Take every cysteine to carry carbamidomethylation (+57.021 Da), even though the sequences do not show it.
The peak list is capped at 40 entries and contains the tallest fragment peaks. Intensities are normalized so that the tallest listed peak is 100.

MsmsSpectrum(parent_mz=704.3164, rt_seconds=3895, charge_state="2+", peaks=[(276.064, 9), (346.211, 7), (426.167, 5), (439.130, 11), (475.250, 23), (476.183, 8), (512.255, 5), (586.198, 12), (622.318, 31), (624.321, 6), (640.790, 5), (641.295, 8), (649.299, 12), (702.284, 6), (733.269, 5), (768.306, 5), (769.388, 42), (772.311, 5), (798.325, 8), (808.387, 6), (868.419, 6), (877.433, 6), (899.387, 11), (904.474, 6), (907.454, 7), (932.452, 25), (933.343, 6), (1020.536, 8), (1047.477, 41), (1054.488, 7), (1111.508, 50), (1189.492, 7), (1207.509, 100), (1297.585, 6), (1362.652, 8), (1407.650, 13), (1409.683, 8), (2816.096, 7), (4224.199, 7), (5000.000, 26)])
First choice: SICDYFFEAQK
Estimated confidence: 99%
Formula: C64H90N14O20S
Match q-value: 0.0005
Observed mass: 1406.618 Da
Order taken from the database: S1-I2, A9-K11
Assignments:
mz,ion
346.21,y3
475.25,y4
622.32,y5
769.39,y6
932.45,y7
1047.48,y8
1207.51,y9
476.18,b4
1189.49,y9-18
768.31,b6-18
276.06,int CD
426.17,int DYF
439.13,int CDY
586.20,int CDYF

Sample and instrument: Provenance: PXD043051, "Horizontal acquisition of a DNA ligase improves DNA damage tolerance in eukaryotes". organism=Adineta vaga. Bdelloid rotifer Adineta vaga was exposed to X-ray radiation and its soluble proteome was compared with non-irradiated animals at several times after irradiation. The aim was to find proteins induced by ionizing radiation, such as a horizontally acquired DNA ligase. Sample conditions: material: whole animal soluble protein extract. The digest was prepared with trypsin. Spectrometer: timsTOF Pro.